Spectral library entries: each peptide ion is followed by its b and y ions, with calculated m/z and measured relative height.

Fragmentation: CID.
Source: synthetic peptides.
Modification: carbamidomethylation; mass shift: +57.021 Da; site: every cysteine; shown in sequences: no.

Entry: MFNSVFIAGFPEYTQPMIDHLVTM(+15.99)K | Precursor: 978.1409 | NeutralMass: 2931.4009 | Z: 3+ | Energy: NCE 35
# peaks
#1 279.116 1 b2+
#2 294.148 1 y2+
#3 304.178 1 y5++
#4 372.707 1 y6++
#5 393.159 2 b3+
#6 395.196 1 y3+
#7 430.221 1 y7++
#8 480.191 2 b4+
#9 494.264 1 y4+
#10 552.283 1 y9++
#11 579.260 9 b5+
#12 607.348 1 y5+
#13 726.328 4 b6+
#14 744.407 2 y6+
#15 796.894 2 y13++
#16 839.412 7 b7+
#17 859.434 2 y7+
#18 861.415 1 y14++
#19 910.449 100 b8+
#20 967.471 6 b9+
#21 983.476 2 y16++
#22 1114.539 11 b10+
#23 1163.537 1 b20++
#24 1200.612 10 y10+
#25 1211.592 1 b11+
#26 1269.613 1 b22++
#27 1320.137 1 b23++
#28 1328.670 7 y11+
#29 1340.634 1 b12+
#30 1429.718 1 y12+
#31 1592.781 1 y13+
#32 1604.745 1 b14+
#33 1721.824 1 y14+
#34 1732.804 1 b15+
#35 1818.876 1 y15+
#36 1960.897 1 b17+

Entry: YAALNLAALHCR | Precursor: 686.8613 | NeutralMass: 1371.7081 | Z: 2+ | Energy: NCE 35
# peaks
#1 235.108 12 b2+
#2 306.145 20 b3+
#3 335.150 19 y2+
#4 364.187 3 y6++
#5 419.229 5 b4+
#6 472.209 53 y3+
#7 477.751 9 y8++
#8 533.272 11 b5+
#9 534.293 27 y9++
#10 569.811 56 y10++
#11 585.293 54 y4+
#12 605.330 17 y11++
#13 646.356 18 b6+
#14 656.330 84 y5+
#15 717.393 9 b7+
#16 727.367 100 y6+
#17 788.430 14 b8+
#18 840.451 43 y7+
#19 901.514 11 b9+
#20 954.494 69 y8+
#21 1038.573 22 b10+
#22 1067.578 10 y9+
#23 1138.615 9 y10+
#24 1198.604 6 b11+
#25 1209.652 1 y11+

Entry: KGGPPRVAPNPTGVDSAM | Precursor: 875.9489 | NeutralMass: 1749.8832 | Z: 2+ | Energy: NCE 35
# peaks
#1 308.127 1 y3+
#2 340.198 3 b4+
#3 437.251 1 b5+
#4 487.780 2 b10++
#5 522.223 5 y5+
#6 536.307 5 b11++
#7 579.244 4 y6+
#8 586.830 9 b12++
#9 593.352 5 b6+
#10 615.341 12 b13++
#11 664.875 27 b14++
#12 680.292 7 y7+
#13 692.420 16 b7+
#14 706.354 1 y14++
#15 722.389 72 b15++
#16 754.880 23 y15++
#17 763.457 33 b8+
#18 765.905 25 b16++
#19 777.345 36 y8+
#20 783.391 34 y16++
#21 801.423 100 b17++
#22 860.510 11 b9+
#23 974.553 35 b10+
#24 988.440 24 y10+
#25 1059.478 9 y11+
#26 1071.606 6 b11+
#27 1158.546 1 y12+
#28 1172.653 11 b12+
#29 1314.647 1 y13+
#30 1328.743 2 b14+
#31 1411.700 1 y14+
#32 1443.770 1 b15+
#33 1508.753 3 y15+
#34 1565.774 2 y16+
#35 1622.796 4 y17+

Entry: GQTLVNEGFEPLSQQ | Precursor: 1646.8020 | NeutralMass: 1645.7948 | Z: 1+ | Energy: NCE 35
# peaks
#1 475.251 1 y4+
#2 499.287 1 b5+
#3 572.304 100 y5+
#4 613.330 4 b6+
#5 701.346 18 y6+
#6 742.373 6 b7+
#7 799.394 1 b8+
#8 848.415 7 y7+
#9 905.436 31 y8+
#10 946.463 9 b9+
#11 1034.479 21 y9+
#12 1075.505 77 b10+
#13 1148.522 74 y10+
#14 1172.558 3 b11+
#15 1247.590 19 y11+
#16 1285.642 44 b12+
#17 1360.674 7 y12+
#18 1372.674 30 b13+
#19 1461.722 13 y13+
#20 1500.733 85 b14+
#21 1589.781 1 y14+

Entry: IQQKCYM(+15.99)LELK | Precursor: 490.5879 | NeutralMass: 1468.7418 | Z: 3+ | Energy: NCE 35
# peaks
#1 147.113 2 y1+
#2 195.123 1 y3++
#3 242.150 32 b2+
#4 249.655 1 b4++
#5 260.197 23 y2+
#6 325.183 1 y5++
#7 329.671 2 b5++
#8 370.208 4 b3+
#9 389.239 3 y3+
#10 406.715 2 y6++
#11 411.202 3 b6++
#12 484.720 6 b7++
#13 498.303 1 b4+
#14 502.324 8 y4+
#15 541.262 7 b8++
#16 550.778 18 y8++
#17 614.807 100 y9++
#18 649.359 5 y5+
#19 658.334 1 b5+
#20 662.325 5 b10++
#21 678.836 58 y10++
#22 812.422 2 y6+
#23 821.397 1 b6+
#24 968.433 1 b7+
#25 972.453 4 y7+
#26 1081.517 1 b8+
#27 1100.548 1 y8+
#28 1210.559 1 b9+

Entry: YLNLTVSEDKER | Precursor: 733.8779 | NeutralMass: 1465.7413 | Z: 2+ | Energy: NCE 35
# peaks
#1 277.155 9 b2+
#2 304.162 3 y2+
#3 382.183 1 y6++
#4 391.198 27 b3+
#5 431.717 1 y7++
#6 432.257 24 y3+
#7 482.241 5 y8++
#8 504.282 7 b4+
#9 538.783 4 y9++
#10 547.283 13 y4+
#11 582.301 1 b10++
#12 595.804 56 y10++
#13 605.329 7 b5+
#14 652.346 15 y11++
#15 676.326 14 y5+
#16 704.398 5 b6+
#17 763.358 82 y6+
#18 791.430 1 b7+
#19 862.427 65 y7+
#20 920.472 1 b8+
#21 963.474 100 y8+
#22 1035.499 5 b9+
#23 1076.558 21 y9+
#24 1163.594 1 b10+
#25 1190.601 23 y10+
#26 1292.637 5 b11+
#27 1303.685 1 y11+

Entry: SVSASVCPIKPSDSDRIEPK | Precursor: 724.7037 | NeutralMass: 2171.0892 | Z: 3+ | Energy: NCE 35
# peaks
#1 244.166 6 y2+
#2 274.140 1 b3+
#3 321.700 2 y5++
#4 345.177 1 b4+
#5 373.208 1 y3+
#6 379.214 1 y6++
#7 422.730 4 y7++
#8 432.209 1 b5+
#9 480.243 1 y8++
#10 486.292 1 y4+
#11 515.273 1 b10++
#12 531.277 1 b6+
#13 572.286 7 y10++
#14 607.316 1 b12++
#15 636.333 7 y11++
#16 642.393 3 y5+
#17 691.308 1 b7+
#18 741.402 15 y13++
#19 757.420 1 y6+
#20 765.859 1 b15++
#21 788.361 1 b8+
#22 821.417 34 y14++
#23 843.909 1 b16++
#24 844.452 3 y7+
#25 870.951 18 y15++
#26 900.451 3 b17++
#27 901.445 2 b9+
#28 914.467 35 y16++
#29 949.986 17 y17++
#30 959.479 1 y8+
#31 964.973 58 b18++
#32 993.502 100 y18++
#33 1013.499 1 b19++
#34 1029.540 3 b10+
#35 1046.511 1 y9+
#36 1126.593 1 b11+
#37 1143.564 5 y10+
#38 1271.659 1 y11+
#39 1328.651 1 b13+
#40 1384.743 1 y12+
#41 1481.796 1 y13+
#42 1530.710 1 b15+
#43 1827.927 1 y16+

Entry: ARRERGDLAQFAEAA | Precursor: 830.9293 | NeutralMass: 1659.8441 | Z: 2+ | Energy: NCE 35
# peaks
#1 290.135 1 y3+
#2 361.172 1 y4+
#3 384.247 51 b3+
#4 421.223 4 b7++
#5 508.240 2 y5+
#6 513.284 8 b9++
#7 513.289 8 b4+
#8 577.313 8 b10++
#9 636.299 4 y6+
#10 639.310 2 y12++
#11 650.847 4 b11++
#12 669.390 22 b5+
#13 686.366 26 b12++
#14 707.336 7 y7+
#15 717.360 15 y13++
#16 726.412 12 b6+
#17 750.887 100 b13++
#18 786.406 65 b14++
#19 795.411 27 y14++
#20 820.420 5 y8+
#21 841.439 17 b7+
#22 935.447 1 y9+
#23 954.523 2 b8+
#24 992.468 3 y10+
#25 1025.560 3 b9+
#26 1148.569 29 y11+
#27 1153.619 1 b10+
#28 1277.612 15 y12+
#29 1433.713 5 y13+
#30 1500.767 1 b13+